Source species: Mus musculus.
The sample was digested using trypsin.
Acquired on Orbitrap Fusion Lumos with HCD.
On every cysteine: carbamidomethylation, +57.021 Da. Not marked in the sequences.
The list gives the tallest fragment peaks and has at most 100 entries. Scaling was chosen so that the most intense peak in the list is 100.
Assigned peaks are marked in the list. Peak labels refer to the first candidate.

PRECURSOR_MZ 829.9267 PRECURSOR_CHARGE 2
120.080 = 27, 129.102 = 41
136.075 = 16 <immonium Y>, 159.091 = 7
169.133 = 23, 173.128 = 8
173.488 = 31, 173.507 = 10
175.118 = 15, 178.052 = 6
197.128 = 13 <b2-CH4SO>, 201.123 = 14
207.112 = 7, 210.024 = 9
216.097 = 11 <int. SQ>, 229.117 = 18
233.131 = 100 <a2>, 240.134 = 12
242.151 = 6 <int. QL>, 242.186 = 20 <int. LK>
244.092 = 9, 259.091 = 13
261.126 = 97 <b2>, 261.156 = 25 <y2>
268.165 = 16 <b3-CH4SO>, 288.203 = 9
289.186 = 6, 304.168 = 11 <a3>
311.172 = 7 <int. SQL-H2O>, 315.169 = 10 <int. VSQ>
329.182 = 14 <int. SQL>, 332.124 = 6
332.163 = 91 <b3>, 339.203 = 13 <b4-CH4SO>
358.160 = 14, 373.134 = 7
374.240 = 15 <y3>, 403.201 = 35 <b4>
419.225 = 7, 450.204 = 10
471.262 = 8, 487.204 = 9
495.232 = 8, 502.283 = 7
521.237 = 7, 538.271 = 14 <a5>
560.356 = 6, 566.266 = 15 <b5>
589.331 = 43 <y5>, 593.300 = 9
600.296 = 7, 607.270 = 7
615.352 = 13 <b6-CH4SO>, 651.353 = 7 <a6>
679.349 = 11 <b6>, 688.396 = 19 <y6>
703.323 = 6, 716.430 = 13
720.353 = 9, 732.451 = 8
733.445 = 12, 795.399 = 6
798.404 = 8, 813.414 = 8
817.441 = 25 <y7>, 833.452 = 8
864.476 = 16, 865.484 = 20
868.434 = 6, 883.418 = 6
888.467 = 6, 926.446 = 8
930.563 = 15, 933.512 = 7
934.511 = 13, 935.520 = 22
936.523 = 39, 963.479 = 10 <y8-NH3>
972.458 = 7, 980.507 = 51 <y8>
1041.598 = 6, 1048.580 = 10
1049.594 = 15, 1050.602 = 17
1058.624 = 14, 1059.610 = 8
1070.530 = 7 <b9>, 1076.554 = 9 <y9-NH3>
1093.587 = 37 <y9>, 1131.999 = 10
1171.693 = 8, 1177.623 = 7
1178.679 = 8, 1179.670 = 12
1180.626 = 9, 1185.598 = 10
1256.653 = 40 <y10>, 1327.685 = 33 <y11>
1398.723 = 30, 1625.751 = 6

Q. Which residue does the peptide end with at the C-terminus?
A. Asparagine [N].

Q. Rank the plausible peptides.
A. M(ox)LAAYLYEVSQLKN
Confidence: 99%
Likely interfering peptide: VEEEIQTLSQVLAAK, 2+, precursor 829.45. Ions: b2 229.117, y3 289.186, b3 358.160, b4 487.204, y7 716.430, y9 930.563, y10 1058.624